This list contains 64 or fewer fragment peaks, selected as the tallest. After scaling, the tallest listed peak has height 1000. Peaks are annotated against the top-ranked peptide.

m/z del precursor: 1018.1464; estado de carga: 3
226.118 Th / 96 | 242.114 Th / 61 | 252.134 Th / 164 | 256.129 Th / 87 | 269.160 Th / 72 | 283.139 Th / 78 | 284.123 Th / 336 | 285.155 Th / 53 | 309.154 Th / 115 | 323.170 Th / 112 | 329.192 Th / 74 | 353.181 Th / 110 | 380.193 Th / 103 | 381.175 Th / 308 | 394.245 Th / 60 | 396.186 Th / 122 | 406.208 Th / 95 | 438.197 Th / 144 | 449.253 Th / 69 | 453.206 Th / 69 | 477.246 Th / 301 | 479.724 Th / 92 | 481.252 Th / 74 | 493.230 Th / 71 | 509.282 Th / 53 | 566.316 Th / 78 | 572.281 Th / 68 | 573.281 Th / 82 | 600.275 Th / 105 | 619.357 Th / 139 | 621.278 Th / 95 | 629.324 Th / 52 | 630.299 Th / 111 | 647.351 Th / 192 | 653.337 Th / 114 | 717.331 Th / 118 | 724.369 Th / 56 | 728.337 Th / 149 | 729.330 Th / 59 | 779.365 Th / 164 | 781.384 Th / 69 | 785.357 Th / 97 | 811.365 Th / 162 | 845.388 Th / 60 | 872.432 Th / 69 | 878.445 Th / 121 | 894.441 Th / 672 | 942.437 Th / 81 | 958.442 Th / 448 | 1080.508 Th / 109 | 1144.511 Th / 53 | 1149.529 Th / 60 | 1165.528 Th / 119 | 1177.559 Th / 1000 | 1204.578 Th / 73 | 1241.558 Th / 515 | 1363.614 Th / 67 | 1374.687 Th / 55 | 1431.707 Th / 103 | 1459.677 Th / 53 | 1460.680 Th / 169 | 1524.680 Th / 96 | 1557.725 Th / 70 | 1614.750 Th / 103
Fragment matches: [(226.118, "int. PGA"), (242.114, "int. GAP[Oxidation]"), (252.134, "int. PGP"), (283.139, "int. GPQ"), (284.123, "int. PGE"), (309.154, "int. GPPG"), (323.170, "int. PPGA"), (329.192, "y3+"), (380.193, "int. QGPP"), (381.175, "int. PPGE"), (396.186, "int. P[Oxidation]GPQ"), (406.208, "int. PGPPG"), (438.197, "int. PGEPG"), (453.206, "int. P[Oxidation]GPQG"), (477.246, "int. PGPPGA"), (479.724, "y10++"), (509.282, "y5-CH4SO+"), (573.281, "y5+"), (600.275, "int. P[Oxidation]GPQGF"), (619.357, "a8+"), (621.278, "y13++"), (630.299, "y6+"), (647.351, "b8+"), (653.337, "y7-CH4SO+"), (717.331, "y7+"), (724.369, "y8-CH4SO+"), (779.365, "y17-CH4SO++"), (811.365, "y17++"), (845.388, "y9+"), (894.441, "y10-CH4SO+"), (958.442, "y10+"), (1080.508, "y12-CH4SO+"), (1144.511, "y12+"), (1177.559, "y13-CH4SO+"), (1241.558, "y13+"), (1374.687, "b15+"), (1431.707, "b16+"), (1460.680, "y16-CH4SO+"), (1524.680, "y16+"), (1557.725, "y17-CH4SO+"), (1614.750, "y18-CH4SO+")]
ID: GLPGPPGAP[Oxidation]GPQGFQGPPGEPGEP[Oxidation]GASGPM[Oxidation]GPR
Confidence in the match: less likely
Runners-up: GLPGPPGAP[Oxidation]GPQGFQGPPGEPGEP[Oxidation]GASGP[Oxidation]MGPR, less likely
Neutral mass: 3051.417 Da

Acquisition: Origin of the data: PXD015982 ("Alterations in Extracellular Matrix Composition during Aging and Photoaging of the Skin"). The biological material was derived from Homo sapiens. Sample conditions: material: skin, hip; extract: insoluble ECM fraction (CNBr digest). Peptides were produced with trypsin as the protease. The instrument in this experiment was LTQ Orbitrap Velos.